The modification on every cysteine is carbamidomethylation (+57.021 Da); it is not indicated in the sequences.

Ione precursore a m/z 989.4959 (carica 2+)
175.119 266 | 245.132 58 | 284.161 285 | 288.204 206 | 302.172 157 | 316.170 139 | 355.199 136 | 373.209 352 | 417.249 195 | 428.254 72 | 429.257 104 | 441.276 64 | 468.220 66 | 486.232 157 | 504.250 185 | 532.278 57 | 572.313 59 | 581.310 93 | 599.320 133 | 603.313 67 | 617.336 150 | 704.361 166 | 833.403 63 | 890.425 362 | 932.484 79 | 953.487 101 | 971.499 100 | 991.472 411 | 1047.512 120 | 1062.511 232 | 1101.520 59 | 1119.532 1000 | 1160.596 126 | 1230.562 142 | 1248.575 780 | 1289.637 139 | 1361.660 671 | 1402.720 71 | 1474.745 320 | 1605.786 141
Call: STLAMLLEGATGETADEIR 99%
Modifications: none | Elemental formula: C82H140N22O32S | Cleavages seen: 16 of 18 | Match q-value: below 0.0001 | Measured neutral mass: 1976.977 Da
Fragment matches:
1119.532 → y11
1248.575 → y12
1361.660 → y13
991.472 → y9
890.425 → y8
373.209 → b4
1474.745 → y14
284.161 → b3-H2O
175.119 → y1
1062.511 → y10
288.204 → y2
417.249 → y3
504.250 → b5
704.361 → y6
302.172 → b3
617.336 → b6
1230.562 → y12-H2O
1605.786 → y15
316.170 → int. LAM
355.199 → b4-H2O
599.320 → b6-H2O
429.257 → int. LAML
603.313 → y5
833.403 → y7
1101.520 → y11-H2O
245.132 → int. ML
532.278 → y4

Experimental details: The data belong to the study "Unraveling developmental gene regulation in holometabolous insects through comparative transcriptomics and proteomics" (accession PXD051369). Taxonomy: Bombyx mori. Experimental condition: material: whole animal; time: pupa, day 3 post-pupation; stage: pupa. Proteolysis was carried out with trypsin. How were the spectra acquired? On Orbitrap Exploris 480, using HCD.